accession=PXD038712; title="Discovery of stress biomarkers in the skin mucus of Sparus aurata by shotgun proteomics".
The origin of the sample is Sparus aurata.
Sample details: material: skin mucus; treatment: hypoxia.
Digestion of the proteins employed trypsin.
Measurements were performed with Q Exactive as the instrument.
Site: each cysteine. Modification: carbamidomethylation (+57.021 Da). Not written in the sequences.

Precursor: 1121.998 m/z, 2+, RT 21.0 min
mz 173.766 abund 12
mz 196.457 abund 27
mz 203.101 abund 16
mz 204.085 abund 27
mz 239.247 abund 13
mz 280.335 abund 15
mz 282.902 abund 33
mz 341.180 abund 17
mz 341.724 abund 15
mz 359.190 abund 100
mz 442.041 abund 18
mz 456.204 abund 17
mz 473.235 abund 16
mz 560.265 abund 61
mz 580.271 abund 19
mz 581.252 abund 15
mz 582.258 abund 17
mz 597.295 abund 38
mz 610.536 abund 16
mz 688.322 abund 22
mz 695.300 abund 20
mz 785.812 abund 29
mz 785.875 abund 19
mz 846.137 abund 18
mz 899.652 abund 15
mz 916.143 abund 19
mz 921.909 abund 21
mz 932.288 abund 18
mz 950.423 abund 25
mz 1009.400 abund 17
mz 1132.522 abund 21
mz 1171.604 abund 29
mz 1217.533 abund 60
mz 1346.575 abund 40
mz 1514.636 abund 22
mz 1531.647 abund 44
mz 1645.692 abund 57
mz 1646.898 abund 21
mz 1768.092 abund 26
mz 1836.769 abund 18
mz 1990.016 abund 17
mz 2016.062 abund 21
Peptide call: TENGPVNGQEGTENQQSNPDK
Probability: 90%
Chemical formula: C88H139N29O40
Calculated mass: 2241.9734 Da
Explained intensity: 48%
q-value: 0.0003
Protein's organism: Sparus aurata
Observed mass: 2241.981 Da
Stretches of unproven order: T1-V6, G8-Q9, G11-Q15, P19-K21
Peak annotations: {"y3": 359.190, "y4": 473.235, "y5": 560.265, "y6": 688.322, "y11": 1217.533, "y12": 1346.575, "y14": 1531.647, "y15": 1645.692, "y3-H2O": 341.180, "y4-NH3": 456.204, "y14-NH3": 1514.636, "b6-H2O": 580.271, "b6-NH3": 581.252, "b7-NH3": 695.300, "a2": 203.101}